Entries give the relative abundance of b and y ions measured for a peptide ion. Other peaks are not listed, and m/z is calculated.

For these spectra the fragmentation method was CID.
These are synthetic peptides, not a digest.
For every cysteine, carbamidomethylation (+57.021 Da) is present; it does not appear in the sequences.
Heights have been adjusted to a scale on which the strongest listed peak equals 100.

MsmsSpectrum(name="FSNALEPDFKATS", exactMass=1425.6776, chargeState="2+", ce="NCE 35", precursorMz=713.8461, mz=[207.098, 349.151, 406.230, 420.188, 504.256, 533.272, 553.298, 575.282, 596.796, 610.801, 640.312, 661.325, 662.314, 668.325, 765.378, 874.394, 894.420, 1007.504, 1021.463, 1078.542, 1149.557, 1192.584, 1220.595], i=[2.4, 2.4, 6.0, 9.6, 2.4, 18.1, 13.3, 13.3, 9.6, 51.8, 12.0, 48.2, 36.1, 10.8, 100.0, 3.6, 36.1, 18.1, 7.2, 6.0, 10.8, 2.4, 28.9], label=["y2", "b3", "y4", "b4", "y9^2+", "b5", "y5", "b10^2+", "y11^2+", "b11^2+", "y12^2+", "b12^2+", "b6", "y6", "y7", "b8", "y8", "y9", "b9", "y10", "b10", "y11", "b11"])

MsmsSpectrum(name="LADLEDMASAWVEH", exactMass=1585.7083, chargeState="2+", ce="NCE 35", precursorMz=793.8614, mz=[285.119, 300.155, 384.188, 413.239, 542.282, 570.267, 587.745, 641.304, 644.287, 657.309, 701.801, 728.336, 799.373, 859.387, 930.414, 946.419, 1017.456, 1045.441, 1174.483, 1203.535, 1287.567, 1302.604, 1402.594, 1431.646], i=[6.0, 14.0, 30.0, 7.0, 18.0, 61.0, 1.0, 44.0, 4.0, 21.0, 4.0, 100.0, 12.0, 40.0, 31.0, 16.0, 23.0, 66.0, 42.0, 27.0, 7.0, 6.0, 8.0, 3.0], label=["y2", "b3", "y3", "b4", "b5", "y4", "y10^2+", "y5", "y11^2+", "b6", "y12^2+", "y6", "y7", "b8", "y8", "b9", "b10", "y9", "y10", "b11", "y11", "b12", "y12", "b13"])

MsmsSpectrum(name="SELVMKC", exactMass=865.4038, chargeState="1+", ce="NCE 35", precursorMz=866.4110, mz=[307.143, 330.166, 429.234, 438.184, 537.252, 560.275, 650.336, 688.370], i=[52.0, 75.0, 100.0, 77.0, 18.0, 68.0, 75.0, 14.0], label=["y2", "b3", "b4", "y3", "y4", "b5", "y5", "b6"])

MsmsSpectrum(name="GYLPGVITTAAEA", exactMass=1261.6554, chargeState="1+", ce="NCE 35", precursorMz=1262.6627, mz=[563.267, 587.319, 676.351, 700.403, 801.451, 902.498, 929.494, 973.535, 1042.578, 1044.572, 1173.615], i=[2.0, 4.0, 3.0, 13.0, 8.0, 16.0, 54.0, 36.0, 16.0, 47.0, 100.0], label=["y6", "b6", "y7", "b7", "b8", "b9", "y10", "b10", "y11", "b11", "b12"])

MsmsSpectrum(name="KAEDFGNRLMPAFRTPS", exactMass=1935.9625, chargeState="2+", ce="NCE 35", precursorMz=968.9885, mz=[444.209, 460.251, 607.320, 665.832, 673.854, 739.366, 747.388, 762.342, 775.410, 804.901, 817.417, 867.941, 869.422, 904.941, 906.450, 916.467, 918.443, 1019.534, 1031.527, 1162.567, 1175.635, 1330.657, 1477.726, 1493.768], i=[3.3, 2.2, 2.2, 1.1, 3.3, 8.9, 100.0, 2.2, 21.1, 36.7, 23.3, 10.0, 4.4, 5.6, 8.9, 10.0, 6.7, 11.1, 2.2, 13.3, 1.1, 3.3, 3.3, 2.2], label=["b4", "y4", "y5", "b12^2+", "y12^2+", "b13^2+", "y13^2+", "b7", "y7", "y14^2+", "b14^2+", "b15^2+", "y15^2+", "y16^2+", "y8", "b16^2+", "b8", "y9", "b9", "b10", "y10", "b12", "b13", "y13"])

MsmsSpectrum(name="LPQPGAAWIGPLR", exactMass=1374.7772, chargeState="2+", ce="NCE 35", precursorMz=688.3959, mz=[211.144, 339.203, 385.256, 442.277, 519.298, 555.361, 564.314, 583.327, 631.854, 635.351, 741.441, 812.478, 821.430, 883.515, 934.515, 940.536, 991.536, 1037.589, 1165.648, 1201.673], i=[1.0, 8.0, 3.0, 22.0, 11.0, 12.0, 3.0, 6.0, 27.0, 4.0, 17.0, 12.0, 2.0, 2.0, 5.0, 6.0, 1.0, 100.0, 9.0, 1.0], label=["b2", "b3", "y3", "y4", "y10^2+", "y5", "b6", "y11^2+", "y12^2+", "b7", "y6", "y7", "b8", "y8", "b9", "y9", "b10", "y10", "y11", "b12"])

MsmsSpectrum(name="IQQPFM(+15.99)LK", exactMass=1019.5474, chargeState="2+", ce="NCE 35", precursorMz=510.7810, mz=[242.150, 260.197, 370.208, 390.210, 407.232, 454.239, 651.353, 761.365, 779.412, 874.449], i=[52.0, 2.0, 29.0, 2.0, 1.0, 14.0, 74.0, 9.0, 100.0, 2.0], label=["b2", "y2", "b3", "y6^2+", "y3", "y7^2+", "y5", "b6", "y6", "b7"])